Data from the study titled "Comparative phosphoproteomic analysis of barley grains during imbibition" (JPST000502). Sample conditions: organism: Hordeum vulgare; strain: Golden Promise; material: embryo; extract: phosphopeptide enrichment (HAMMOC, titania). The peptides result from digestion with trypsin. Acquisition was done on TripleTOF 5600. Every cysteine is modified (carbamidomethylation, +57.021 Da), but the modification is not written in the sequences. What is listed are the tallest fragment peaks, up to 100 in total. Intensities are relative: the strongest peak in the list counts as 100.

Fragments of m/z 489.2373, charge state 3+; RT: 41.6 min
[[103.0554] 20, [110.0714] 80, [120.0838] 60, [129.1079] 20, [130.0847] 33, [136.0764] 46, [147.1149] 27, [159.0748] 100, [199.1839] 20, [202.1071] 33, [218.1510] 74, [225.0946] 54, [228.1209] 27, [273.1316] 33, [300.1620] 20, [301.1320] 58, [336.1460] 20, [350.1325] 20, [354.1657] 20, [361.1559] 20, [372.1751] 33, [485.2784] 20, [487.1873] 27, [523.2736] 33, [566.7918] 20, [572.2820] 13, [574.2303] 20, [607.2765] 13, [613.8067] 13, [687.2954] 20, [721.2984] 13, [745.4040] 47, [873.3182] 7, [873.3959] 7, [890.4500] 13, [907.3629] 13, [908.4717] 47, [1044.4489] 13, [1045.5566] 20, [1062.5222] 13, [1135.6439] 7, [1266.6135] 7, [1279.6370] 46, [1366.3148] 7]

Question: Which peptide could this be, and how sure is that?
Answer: DAFSHYGEIIDAK - 99%

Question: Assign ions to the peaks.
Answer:
a2	159.0748
imm H	110.0714
y2	218.1510
imm F	120.0838
int. HY	301.1320
y8	908.4717
y7	745.4040
imm Y	136.0764
y11	1279.6370
y1-17	130.0847
y9^2	523.2736
y1	147.1149
b6^2	361.1559
y10^2	566.7918
y9	1045.5566
b6	721.2984
y8-18	890.4500
b8	907.3629

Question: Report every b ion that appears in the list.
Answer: b6 and b8.